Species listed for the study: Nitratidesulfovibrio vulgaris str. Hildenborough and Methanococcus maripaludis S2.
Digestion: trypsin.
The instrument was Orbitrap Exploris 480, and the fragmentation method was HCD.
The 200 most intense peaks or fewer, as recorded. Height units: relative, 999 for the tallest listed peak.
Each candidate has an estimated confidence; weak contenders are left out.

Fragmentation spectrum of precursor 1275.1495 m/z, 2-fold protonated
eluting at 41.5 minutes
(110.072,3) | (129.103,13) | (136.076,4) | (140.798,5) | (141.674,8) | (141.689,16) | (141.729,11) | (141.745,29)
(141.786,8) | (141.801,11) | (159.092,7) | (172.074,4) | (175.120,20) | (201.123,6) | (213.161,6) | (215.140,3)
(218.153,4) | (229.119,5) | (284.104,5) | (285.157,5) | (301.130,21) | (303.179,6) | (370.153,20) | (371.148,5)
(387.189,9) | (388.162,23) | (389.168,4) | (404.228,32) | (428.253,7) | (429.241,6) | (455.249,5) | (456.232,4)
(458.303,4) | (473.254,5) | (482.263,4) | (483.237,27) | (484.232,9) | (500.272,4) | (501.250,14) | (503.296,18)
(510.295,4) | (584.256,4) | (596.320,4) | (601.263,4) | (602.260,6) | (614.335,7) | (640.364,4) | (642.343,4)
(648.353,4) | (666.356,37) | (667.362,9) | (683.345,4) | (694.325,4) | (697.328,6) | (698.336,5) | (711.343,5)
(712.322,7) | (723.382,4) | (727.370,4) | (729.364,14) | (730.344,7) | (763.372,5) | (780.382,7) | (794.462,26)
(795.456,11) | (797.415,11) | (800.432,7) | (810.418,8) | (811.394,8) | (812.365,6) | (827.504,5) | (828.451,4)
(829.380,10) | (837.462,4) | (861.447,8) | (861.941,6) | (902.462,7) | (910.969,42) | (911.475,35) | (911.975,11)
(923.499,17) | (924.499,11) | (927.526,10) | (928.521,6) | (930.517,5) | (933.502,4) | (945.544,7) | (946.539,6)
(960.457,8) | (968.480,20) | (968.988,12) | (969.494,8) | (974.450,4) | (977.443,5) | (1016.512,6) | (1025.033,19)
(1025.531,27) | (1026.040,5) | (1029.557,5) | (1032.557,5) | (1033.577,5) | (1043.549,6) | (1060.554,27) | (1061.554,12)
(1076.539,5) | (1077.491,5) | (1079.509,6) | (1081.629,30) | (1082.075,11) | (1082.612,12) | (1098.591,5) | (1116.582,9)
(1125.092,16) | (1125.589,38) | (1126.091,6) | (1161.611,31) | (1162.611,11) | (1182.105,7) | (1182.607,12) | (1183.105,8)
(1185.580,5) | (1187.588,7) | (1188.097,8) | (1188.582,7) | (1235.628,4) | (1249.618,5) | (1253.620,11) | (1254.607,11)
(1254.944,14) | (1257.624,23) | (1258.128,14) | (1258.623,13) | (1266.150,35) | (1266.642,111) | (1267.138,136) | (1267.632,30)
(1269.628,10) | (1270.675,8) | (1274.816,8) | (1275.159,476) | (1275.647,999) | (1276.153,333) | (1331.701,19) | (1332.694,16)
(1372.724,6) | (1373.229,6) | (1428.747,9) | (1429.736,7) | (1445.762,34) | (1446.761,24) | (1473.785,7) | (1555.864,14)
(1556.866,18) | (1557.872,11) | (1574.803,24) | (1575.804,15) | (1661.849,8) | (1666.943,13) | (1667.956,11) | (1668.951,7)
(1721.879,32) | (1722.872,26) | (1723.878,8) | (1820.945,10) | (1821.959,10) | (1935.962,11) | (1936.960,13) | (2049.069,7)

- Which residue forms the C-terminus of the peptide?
  R, that is, arginine.

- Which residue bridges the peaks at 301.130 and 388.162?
  The interval measures 87.032 and matches serine (S), residue mass 87.032.

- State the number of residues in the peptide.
  Length: 21 residues.

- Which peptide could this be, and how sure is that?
  WNSIIDVFENGLTHEKYVTQR (99%)

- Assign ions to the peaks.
  y1	175.120
y2	303.179
y3	404.228
y4	503.296
y5	666.356
y6	794.462
y7	923.499
y8	1060.554
y9	1161.611
y11	1331.701
y12	1445.762
y12 2+	723.382
y13	1574.803
y14	1721.879
y14 2+	861.447
y15	1820.945
y15 2+	910.969
y16	1935.962
y16 2+	968.480
y17	2049.069
y17 2+	1025.033
y19 2+	1125.092
y20 2+	1182.105
b2	301.130
b3	388.162
b4	501.250
b5	614.335
b6	729.364
y5-H2O	648.353
y8-NH3	1043.549
y12-NH3	1428.747
y15-NH3 2+	902.462
y17-NH3 2+	1016.512
y19-NH3 2+	1116.582
b2-NH3	284.104
b3-H2O	370.153
b4-H2O	483.237
b5-H2O	596.320
b6-H2O	711.343
b6-NH3	712.322
b7-H2O	810.418
b7-NH3	811.394
a4	473.254
precursor-H2O 2+	1266.150
precursor-NH3 2+	1266.642
NG internal	172.074
SI internal	201.123
LT internal	215.140
ID internal	229.119
NGL internal	285.157
NSII internal	428.253
imm(H)	110.072
imm(Y)	136.076
imm(W)	159.092
b3 isotope	389.168
y5 isotope	667.362
y14 2+ isotope	861.941
y15 2+ isotope	911.475
y15 2+ 2nd isotope	911.975
y7 isotope	924.499
y16 2+ isotope	968.988
y16 2+ 2nd isotope	969.494
y17 2+ isotope	1025.531
y17 2+ 2nd isotope	1026.040
y8 isotope	1061.554
y19 2+ isotope	1125.589
y19 2+ 2nd isotope	1126.091
y9 isotope	1162.611
y20 2+ isotope	1182.607
y20 2+ 2nd isotope	1183.105
precursor-NH3 2+ isotope	1267.138
precursor-NH3 2+ 2nd isotope	1267.632
y11 isotope	1332.694
y12 isotope	1446.761
y13 isotope	1575.804
y14 isotope	1722.872
y14 2nd isotope	1723.878
y15 isotope	1821.959
y16 isotope	1936.960

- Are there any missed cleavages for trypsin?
  1 found, after K16.

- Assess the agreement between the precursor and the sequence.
  m/z (calc) = 1275.1428; error = +5.3 ppm.

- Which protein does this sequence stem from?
  Ferritin (MMP1159, Q6LY34, Methanococcus maripaludis), residues 79 to 99.

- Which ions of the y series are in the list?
  y1, y2, y3, y4, y5, y6, y7, y8, y9, y11, y12, y13, y14, y15, y16, y17, y19 and y20.